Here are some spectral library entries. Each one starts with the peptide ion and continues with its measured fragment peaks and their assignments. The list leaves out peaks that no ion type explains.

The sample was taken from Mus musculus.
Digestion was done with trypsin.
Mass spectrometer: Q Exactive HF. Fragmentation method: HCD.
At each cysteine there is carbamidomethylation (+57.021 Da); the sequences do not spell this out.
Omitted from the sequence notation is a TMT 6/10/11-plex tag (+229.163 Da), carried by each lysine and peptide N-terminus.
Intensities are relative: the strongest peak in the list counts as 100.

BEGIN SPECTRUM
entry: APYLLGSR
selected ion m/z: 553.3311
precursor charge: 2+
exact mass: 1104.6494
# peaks
136.076 : 5 "Imm-Y"
145.061 : 2 "int. GS"
158.092 : 17 "y1-NH3"
171.113 : 2 "int. LG"
175.119 : 28 "y1"
227.176 : 2 "int. LL"
230.170 : 100 "cleaved tag"
233.129 : 26 "int. PY-CO"
245.124 : 8 "y2-NH3"
261.123 : 38 "int. PY"
262.151 : 3 "y2"
273.212 : 31 "a1"
301.207 : 33 "b1"
302.146 : 9 "y3-NH3"
319.172 : 5 "y3"
374.207 : 35 "int. PYL"
398.260 : 5 "b2"
403.234 : 2 "y7^2"
415.230 : 7 "y4-NH3"
432.257 : 7 "y4"
487.292 : 5 "int. PYLL"
528.315 : 3 "y5-NH3"
533.328 : 10 "a3"
545.341 : 7 "y5"
561.323 : 34 "b3"
646.413 : 10 "a4"
674.408 : 25 "b4"
708.404 : 5 "y6"
787.492 : 3 "b5"
788.428 : 4 "y7-NH3"
805.457 : 29 "y7"
844.514 : 3 "b6"
END SPECTRUM
Confidence in the match: high

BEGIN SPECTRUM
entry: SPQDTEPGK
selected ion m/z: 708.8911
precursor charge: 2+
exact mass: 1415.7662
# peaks
198.124 : 3 "int. PQ-CO"
226.119 : 13 "int. PQ"
230.170 : 100 "cleaved tag"
244.093 : 3 "int. QD"
289.207 : 23 "a1"
317.202 : 44 "b1"
341.145 : 16 "int. PQD"
376.275 : 16 "y1"
433.298 : 7 "y2"
442.193 : 3 "int. PQDT"
514.318 : 3 "a3"
530.350 : 97 "y3"
542.314 : 6 "b3"
571.235 : 3 "int. PQDTE"
641.382 : 6 "y4-H2O"
657.341 : 27 "b4"
659.392 : 8 "y4"
758.390 : 6 "b5"
760.440 : 17 "y5"
859.436 : 11 "a6"
869.418 : 3 "b6-H2O"
875.466 : 6 "y6"
887.431 : 14 "b6"
986.498 : 1 "y7-NH3"
1100.579 : 9 "y8"
END SPECTRUM
Confidence in the match: high

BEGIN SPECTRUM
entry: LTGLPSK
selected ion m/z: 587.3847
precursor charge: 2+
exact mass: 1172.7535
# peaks
230.170 : 100 "cleaved tag"
315.259 : 23 "a1"
343.253 : 26 "b1"
376.275 : 19 "y1"
416.306 : 4 "a2"
444.302 : 12 "b2"
463.308 : 6 "y2"
473.328 : 4 "a3"
483.312 : 2 "b3-H2O"
501.323 : 38 "b3"
542.350 : 2 "y3-H2O"
560.360 : 71 "y3"
614.407 : 26 "b4"
673.445 : 4 "y4"
730.466 : 9 "y5"
798.493 : 3 "b6"
831.514 : 13 "y6"
END SPECTRUM
Confidence in the match: high

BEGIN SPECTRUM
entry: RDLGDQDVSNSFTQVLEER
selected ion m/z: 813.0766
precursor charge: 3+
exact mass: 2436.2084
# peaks
120.081 : 44 "Imm-F"
158.092 : 24 "y1-NH3"
175.119 : 92 "y1"
202.082 : 24 "int. SN"
230.113 : 28 "int. TQ"
230.170 : 100 "cleaved tag"
251.153 : 10 "b2^2"
287.135 : 11 "y2-NH3"
289.114 : 8 "int. SNS"
304.161 : 70 "y2"
329.181 : 9 "int. TQV"
393.719 : 75 "b5^2"
433.204 : 29 "y3"
484.271 : 30 "b2-NH3"
501.298 : 13 "b2"
515.262 : 84 "b7^2"
546.288 : 37 "y4"
597.356 : 12 "b3-NH3"
645.356 : 15 "y5"
756.387 : 8 "y6-NH3"
769.402 : 15 "b5-NH3"
773.414 : 15 "y6"
786.429 : 41 "b5"
874.462 : 43 "y7"
1012.485 : 15 "b7-NH3"
1021.530 : 10 "y8"
1029.514 : 37 "b7"
1090.550 : 8 "y9-H2O"
1108.561 : 13 "y9"
1205.578 : 8 "y10-NH3"
1222.602 : 8 "y10"
1309.636 : 15 "y11"
1310.638 : 15 "y11 isotope"
1408.708 : 10 "y12"
END SPECTRUM
Confidence in the match: high